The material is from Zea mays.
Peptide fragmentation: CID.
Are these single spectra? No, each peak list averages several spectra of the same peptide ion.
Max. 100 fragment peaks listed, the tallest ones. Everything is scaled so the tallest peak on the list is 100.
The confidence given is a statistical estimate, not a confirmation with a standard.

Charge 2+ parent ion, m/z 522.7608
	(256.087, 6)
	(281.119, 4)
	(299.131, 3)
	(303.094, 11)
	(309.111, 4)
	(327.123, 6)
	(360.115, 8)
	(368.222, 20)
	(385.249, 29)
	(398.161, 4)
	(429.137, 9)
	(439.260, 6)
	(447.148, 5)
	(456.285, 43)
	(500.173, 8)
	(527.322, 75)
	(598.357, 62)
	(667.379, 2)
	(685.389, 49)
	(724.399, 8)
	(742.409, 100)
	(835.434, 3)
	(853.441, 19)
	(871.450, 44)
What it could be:
- [Acetyl]-MEGSAAAPLR (99%)
Elemental formula: C43H73N13O15S
Theoretical neutral mass: 1043.5070 Da
Intensity explained: 94%
Bond coverage: 7 of 9
Order not fixed by the main ion series: P8-R10
Interpreted peaks:
303.094,b2
360.115,b3
368.222,y3-NH3
385.249,y3
429.137,b4-H2O
439.260,y4-NH3
447.148,b4
456.285,y4
500.173,b5-H2O
527.322,y5
598.357,y6
667.379,y7-H2O
685.389,y7
724.399,y8-H2O
742.409,y8
853.441,y9-H2O
871.450,y9